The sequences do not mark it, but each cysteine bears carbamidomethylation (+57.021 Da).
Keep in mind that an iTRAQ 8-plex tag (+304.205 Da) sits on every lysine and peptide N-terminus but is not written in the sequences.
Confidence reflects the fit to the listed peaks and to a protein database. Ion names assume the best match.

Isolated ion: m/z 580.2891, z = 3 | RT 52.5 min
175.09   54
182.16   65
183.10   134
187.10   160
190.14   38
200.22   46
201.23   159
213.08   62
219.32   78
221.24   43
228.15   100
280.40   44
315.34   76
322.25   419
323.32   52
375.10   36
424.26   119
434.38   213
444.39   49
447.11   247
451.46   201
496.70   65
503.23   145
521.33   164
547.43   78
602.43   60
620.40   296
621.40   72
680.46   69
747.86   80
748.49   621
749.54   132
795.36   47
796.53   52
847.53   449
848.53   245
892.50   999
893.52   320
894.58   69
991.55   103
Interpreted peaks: 175.09 -> y1 | 322.25 -> y2 | 219.32 -> y3++ | 680.46 -> y5 | 795.36 -> y6 | 892.50 -> y7 | 447.11 -> y7++ | 991.55 -> y8 | 434.38 -> b1 | 521.33 -> b2 | 620.40 -> b3 | 748.49 -> b4 | 847.53 -> b5 | 424.26 -> b5++ | 547.43 -> y4-H2O | 602.43 -> b3-H2O | 621.40 -> b3 13C | 749.54 -> b4 13C | 848.53 -> b5 13C | 893.52 -> y7 13C
Best hit: ESVQVPDDQDFR [0.99]
Formula: C67[13C]7H115N20[15N]O27
Theoretical neutral mass: 1737.8476 Da
Precursor error: -1.3 ppm
Explained intensity: 74%
Backbone bonds with an ion: 10 of 11
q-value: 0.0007

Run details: The sample was prepared from Rattus rattus. Conditions of this sample: material: INS-1E insulinoma cells; strain: INS-1E. Proteins were cut into peptides with trypsin. Fragmentation: CID; instrument: LTQ Orbitrap Velos. Fragments were measured at unit resolution, so match them within 0.5 m/z.